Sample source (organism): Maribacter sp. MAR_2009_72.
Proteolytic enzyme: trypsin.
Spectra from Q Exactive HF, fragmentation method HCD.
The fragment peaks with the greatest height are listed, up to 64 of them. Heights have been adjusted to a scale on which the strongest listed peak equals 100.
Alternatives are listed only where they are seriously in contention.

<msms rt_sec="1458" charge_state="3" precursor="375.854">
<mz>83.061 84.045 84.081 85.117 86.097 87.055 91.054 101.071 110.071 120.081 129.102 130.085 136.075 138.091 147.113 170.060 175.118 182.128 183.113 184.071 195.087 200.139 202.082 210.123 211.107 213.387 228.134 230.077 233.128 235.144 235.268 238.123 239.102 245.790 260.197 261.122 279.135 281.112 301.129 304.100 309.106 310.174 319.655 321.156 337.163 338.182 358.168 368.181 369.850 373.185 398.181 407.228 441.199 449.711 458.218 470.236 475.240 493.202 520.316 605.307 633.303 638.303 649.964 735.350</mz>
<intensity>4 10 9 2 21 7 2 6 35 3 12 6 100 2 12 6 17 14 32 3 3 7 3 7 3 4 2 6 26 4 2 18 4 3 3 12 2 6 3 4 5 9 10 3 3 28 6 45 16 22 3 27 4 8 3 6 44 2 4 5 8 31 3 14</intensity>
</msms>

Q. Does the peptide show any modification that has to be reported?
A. No, none.

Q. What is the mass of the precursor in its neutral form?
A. 1124.540 Da, from (m/z − 1.00728) × 3.

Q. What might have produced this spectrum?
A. QVYPYHYR (99%)

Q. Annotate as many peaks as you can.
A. 136.075 [imm Y]; 368.181 [y5 2+]; 475.240 [y3]; 110.071 [imm H]; 638.303 [y4]; 338.182 [y2]; 233.128 [internal YP-CO]; 373.185 [b3-H2O]; 238.123 [y3 2+]; 175.118 [y1]; 369.850 [precursor-H2O 3+]; 735.350 [y5]; 261.122 [internal YP]; 319.655 [y4 2+]; 84.045 [imm Q-NH3]; 633.303 [b5-H2O]; 449.711 [y6 2+]; 200.139 [a2]; 210.123 [b2-H2O]; 101.071 [a1]; 470.236 [b4-H2O]; 441.199 [y6-NH3 2+]; 301.129 [internal YH]; 458.218 [y3-NH3]; 321.156 [y2-NH3]; 398.181 [internal PYH]; 245.790 [y5 3+]; 211.107 [b2-NH3]; 228.134 [b2]